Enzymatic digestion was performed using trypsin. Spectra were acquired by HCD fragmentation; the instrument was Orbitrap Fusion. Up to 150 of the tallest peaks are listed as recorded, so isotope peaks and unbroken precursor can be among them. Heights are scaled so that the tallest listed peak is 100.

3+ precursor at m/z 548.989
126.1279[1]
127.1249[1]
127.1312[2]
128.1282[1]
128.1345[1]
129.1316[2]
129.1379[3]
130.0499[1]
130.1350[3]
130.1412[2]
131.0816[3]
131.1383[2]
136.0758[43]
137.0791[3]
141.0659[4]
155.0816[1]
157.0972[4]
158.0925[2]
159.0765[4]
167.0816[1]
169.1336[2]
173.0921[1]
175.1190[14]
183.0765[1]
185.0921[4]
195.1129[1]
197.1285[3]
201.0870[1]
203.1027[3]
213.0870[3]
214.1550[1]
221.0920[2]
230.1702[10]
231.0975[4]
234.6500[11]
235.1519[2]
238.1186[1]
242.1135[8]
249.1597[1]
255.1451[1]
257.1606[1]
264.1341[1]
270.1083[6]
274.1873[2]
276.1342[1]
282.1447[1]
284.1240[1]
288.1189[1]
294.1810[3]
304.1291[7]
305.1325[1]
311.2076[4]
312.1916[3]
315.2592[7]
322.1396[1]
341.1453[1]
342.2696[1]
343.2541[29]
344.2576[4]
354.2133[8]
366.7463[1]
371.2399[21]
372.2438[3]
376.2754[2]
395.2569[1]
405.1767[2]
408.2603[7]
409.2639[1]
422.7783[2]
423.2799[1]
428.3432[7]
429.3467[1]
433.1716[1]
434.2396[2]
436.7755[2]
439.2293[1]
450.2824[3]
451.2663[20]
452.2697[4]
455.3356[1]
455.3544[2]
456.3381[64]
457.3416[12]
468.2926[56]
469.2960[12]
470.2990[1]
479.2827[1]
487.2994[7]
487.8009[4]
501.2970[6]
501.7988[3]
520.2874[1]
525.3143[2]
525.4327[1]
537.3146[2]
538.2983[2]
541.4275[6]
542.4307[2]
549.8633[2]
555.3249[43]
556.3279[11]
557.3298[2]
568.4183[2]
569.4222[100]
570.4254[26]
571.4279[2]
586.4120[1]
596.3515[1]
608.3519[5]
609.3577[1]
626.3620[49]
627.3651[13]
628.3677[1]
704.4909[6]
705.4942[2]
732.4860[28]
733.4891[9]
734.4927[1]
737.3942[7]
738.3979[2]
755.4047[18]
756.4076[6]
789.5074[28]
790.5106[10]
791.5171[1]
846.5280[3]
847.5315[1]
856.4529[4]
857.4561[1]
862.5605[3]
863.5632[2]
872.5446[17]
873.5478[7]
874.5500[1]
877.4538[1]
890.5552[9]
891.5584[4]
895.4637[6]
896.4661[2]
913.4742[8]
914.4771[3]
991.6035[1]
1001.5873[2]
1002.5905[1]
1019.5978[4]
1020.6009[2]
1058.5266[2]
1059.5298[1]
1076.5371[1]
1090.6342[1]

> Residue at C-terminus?
The residue is arginine (R).

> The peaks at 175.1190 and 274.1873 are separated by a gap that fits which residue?
The gap comes to 99.0683. The residue that fits is valine (V), residue mass 99.0684.

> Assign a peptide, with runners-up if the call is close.
* (+229.16)-LILYGTEASPPVR (confident)

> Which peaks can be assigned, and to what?
reporter = 126.1279; reporter = 127.1249; reporter = 127.1312; reporter = 128.1282; reporter = 128.1345; reporter = 129.1316; reporter = 129.1379; reporter = 130.1350; reporter = 130.1412; internal GT-CO = 131.0816; reporter = 131.1383; imm. Y = 136.0758; imm. Y iso1 = 137.0791; internal GT-H2O = 141.0659; internal SP-CO = 157.0972; y1-NH3 = 158.0925; internal GT = 159.0765; internal SP-H2O = 167.0816; internal PV-CO = 169.1336; internal EA-CO = 173.0921; y1 = 175.1190; internal EA-H2O = 183.0765; internal SP = 185.0921; internal PP = 195.1129; internal PV = 197.1285; internal EA = 201.0870; internal TE-CO = 203.1027; internal TE-H2O = 213.0870; internal YG = 221.0920; intact tag = 230.1702; internal TE = 231.0975; y4++ = 234.6500; y4++ iso1 = 235.1519; y2-NH3 = 257.1606; internal SPP-H2O = 264.1341; internal GTE-H2O = 270.1083; y2 = 274.1873; internal SPP = 282.1447; internal GTE = 288.1189; internal PPV = 294.1810; internal YGT-H2O = 304.1291; internal YGT-H2O iso1 = 305.1325; a1 = 315.2592; internal YGT = 322.1396; b1 = 343.2541; b1 iso1 = 344.2576; y3-NH3 = 354.2133; y3 = 371.2399; y3 iso1 = 372.2438; a2 = 428.3432; a2 iso1 = 429.3467; y4-H2O = 450.2824; y4-NH3 = 451.2663; y4-NH3 iso1 = 452.2697; b2 = 456.3381; b2 iso1 = 457.3416; y4 = 468.2926; y4 iso1 = 469.2960; y4 iso2 = 470.2990; y5-H2O = 537.3146; y5-NH3 = 538.2983; a3 = 541.4275; a3 iso1 = 542.4307; y5 = 555.3249; y5 iso1 = 556.3279; y5 iso2 = 557.3298; b3 = 569.4222; b3 iso1 = 570.4254; b3 iso2 = 571.4279; y6-H2O = 608.3519; y6-H2O iso1 = 609.3577; y6 = 626.3620; y6 iso1 = 627.3651; y6 iso2 = 628.3677; a4 = 704.4909; a4 iso1 = 705.4942; b4 = 732.4860; b4 iso1 = 733.4891; b4 iso2 = 734.4927; y7-H2O = 737.3942; y7-H2O iso1 = 738.3979; y7 = 755.4047; y7 iso1 = 756.4076; b5 = 789.5074; b5 iso1 = 790.5106; b5 iso2 = 791.5171; y8 = 856.4529; y8 iso1 = 857.4561; a6 = 862.5605; a6 iso1 = 863.5632; b6-H2O = 872.5446; b6-H2O iso1 = 873.5478; b6-H2O iso2 = 874.5500; b6 = 890.5552; b6 iso1 = 891.5584; y9-H2O = 895.4637; y9-H2O iso1 = 896.4661; y9 = 913.4742; y9 iso1 = 914.4771; a7 = 991.6035; b7-H2O = 1001.5873; b7-H2O iso1 = 1002.5905; b7 = 1019.5978; b7 iso1 = 1020.6009; y10-H2O = 1058.5266; y10-H2O iso1 = 1059.5298; y10 = 1076.5371; b8 = 1090.6342

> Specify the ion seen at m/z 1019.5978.
The peak at m/z 1019.5978 is b7: the first 7 residues (LILYGTE), charge 1+.

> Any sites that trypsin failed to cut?
There are none.